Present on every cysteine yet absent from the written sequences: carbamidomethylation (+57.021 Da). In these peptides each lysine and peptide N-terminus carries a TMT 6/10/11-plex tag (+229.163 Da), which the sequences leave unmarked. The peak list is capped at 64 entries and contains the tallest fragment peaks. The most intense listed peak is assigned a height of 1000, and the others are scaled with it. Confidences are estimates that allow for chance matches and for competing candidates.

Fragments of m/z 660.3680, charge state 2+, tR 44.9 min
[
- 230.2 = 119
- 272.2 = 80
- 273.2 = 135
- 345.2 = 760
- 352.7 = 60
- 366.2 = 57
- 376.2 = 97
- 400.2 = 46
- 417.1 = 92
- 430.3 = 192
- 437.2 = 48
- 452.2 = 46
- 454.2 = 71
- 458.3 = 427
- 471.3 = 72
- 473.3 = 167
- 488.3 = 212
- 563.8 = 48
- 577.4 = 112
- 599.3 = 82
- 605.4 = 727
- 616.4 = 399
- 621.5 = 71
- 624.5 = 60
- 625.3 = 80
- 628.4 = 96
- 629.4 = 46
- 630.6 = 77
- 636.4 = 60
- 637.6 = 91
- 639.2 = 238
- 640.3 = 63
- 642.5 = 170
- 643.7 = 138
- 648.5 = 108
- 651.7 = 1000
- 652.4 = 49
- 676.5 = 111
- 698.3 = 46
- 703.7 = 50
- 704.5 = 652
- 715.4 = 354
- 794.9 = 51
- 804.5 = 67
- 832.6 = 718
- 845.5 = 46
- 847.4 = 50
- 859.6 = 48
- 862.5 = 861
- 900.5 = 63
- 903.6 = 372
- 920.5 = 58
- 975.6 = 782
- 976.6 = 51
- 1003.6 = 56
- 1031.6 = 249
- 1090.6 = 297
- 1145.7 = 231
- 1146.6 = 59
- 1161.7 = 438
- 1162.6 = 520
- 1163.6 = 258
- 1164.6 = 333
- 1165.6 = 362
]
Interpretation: DIFVQAQNR, 99%
Formula: C55[13C]4H95N16[15N]O17 | Monoisotopic mass: 1318.7196 Da | Mass error: +1.4 ppm | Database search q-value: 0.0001 | Species: Homo sapiens | Residues the ladder does not order: none
Interpreted peaks:
[
- 230.2 = 119 "?"
- 272.2 = 80 "y_2-NH3"
- 273.2 = 135 "?"
- 345.2 = 760 "b_1"
- 352.7 = 60 "?"
- 366.2 = 57 "?"
- 376.2 = 97 "?"
- 400.2 = 46 "y_3-NH3"
- 417.1 = 92 "y_3"
- 430.3 = 192 "a_2"
- 437.2 = 48 "?"
- 452.2 = 46 "?"
- 454.2 = 71 "?"
- 458.3 = 427 "b_2"
- 471.3 = 72 "y_4-NH3"
- 473.3 = 167 "?"
- 488.3 = 212 "y_4"
- 563.8 = 48 "?"
- 577.4 = 112 "a_3"
- 599.3 = 82 "y_5-NH3"
- 605.4 = 727 "b_3"
- 616.4 = 399 "y_5"
- 621.5 = 71 "?"
- 624.5 = 60 "?"
- 625.3 = 80 "?"
- 628.4 = 96 "?"
- 629.4 = 46 "?"
- 630.6 = 77 "?"
- 636.4 = 60 "?"
- 637.6 = 91 "?"
- 639.2 = 238 "?"
- 640.3 = 63 "?"
- 642.5 = 170 "?"
- 643.7 = 138 "?"
- 648.5 = 108 "?"
- 651.7 = 1000 "prec-H2O^2"
- 652.4 = 49 "?"
- 676.5 = 111 "a_4"
- 698.3 = 46 "y_6-NH3"
- 703.7 = 50 "?"
- 704.5 = 652 "b_4"
- 715.4 = 354 "y_6"
- 794.9 = 51 "?"
- 804.5 = 67 "a_5"
- 832.6 = 718 "b_5"
- 845.5 = 46 "y_7-NH3"
- 847.4 = 50 "?"
- 859.6 = 48 "?"
- 862.5 = 861 "y_7"
- 900.5 = 63 "?"
- 903.6 = 372 "b_6"
- 920.5 = 58 "?"
- 975.6 = 782 "y_8"
- 976.6 = 51 "y_8 isotope"
- 1003.6 = 56 "a_7"
- 1031.6 = 249 "b_7"
- 1090.6 = 297 "?"
- 1145.7 = 231 "b_8"
- 1146.6 = 59 "b_8 isotope"
- 1161.7 = 438 "?"
- 1162.6 = 520 "?"
- 1163.6 = 258 "?"
- 1164.6 = 333 "?"
- 1165.6 = 362 "?"
]

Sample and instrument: The analysed material came from Homo sapiens. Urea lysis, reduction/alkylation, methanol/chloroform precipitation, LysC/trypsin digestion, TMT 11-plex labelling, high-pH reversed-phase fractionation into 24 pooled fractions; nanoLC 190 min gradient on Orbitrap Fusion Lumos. Recorded for this sample: run type: fraction series; strain: Jurkat; material: cells; health: T-cell acute lymphoblastic leukemia cell line; time: 4 hours; tmt channels: vehicle (DMSO) x3, ALV1 1 µM, ALV2 1 µM; fraction: 3. Enzyme: trypsin. Fragmentation by CID; spectra measured on Orbitrap Fusion Lumos. Fragment masses are of low resolution, good to about 0.5 m/z.